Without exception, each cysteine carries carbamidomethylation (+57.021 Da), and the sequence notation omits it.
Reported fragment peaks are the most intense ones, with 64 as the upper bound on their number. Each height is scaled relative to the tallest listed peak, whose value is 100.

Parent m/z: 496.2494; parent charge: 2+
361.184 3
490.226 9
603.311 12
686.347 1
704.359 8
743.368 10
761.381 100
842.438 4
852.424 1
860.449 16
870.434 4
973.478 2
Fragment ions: 361.184 y3 +EGR; 490.226 y4 +E; 603.311 y5 +L; 704.359 y6 +T; 761.381 y7 +G; 860.449 y8 +V; 686.347 y6-H2O; 743.368 y7-H2O; 842.438 y8-H2O
Putative peptide: MVGTLEEGR
Posterior probability: 99%
Mods: none | Error: +3.8 ppm | Share of listed intensity explained: 96% | Bond coverage: 6 of 8 | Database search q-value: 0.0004 | Protein match: Capsid and scaffold protein (A0A6M4B771) | Specificity: one end was not made by the enzyme | Order not shown by the fragments: E7-R9

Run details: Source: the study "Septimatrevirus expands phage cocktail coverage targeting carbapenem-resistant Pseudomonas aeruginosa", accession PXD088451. Proteins were digested with trypsin. The mass spectrometer used for acquisition was timsTOF HT.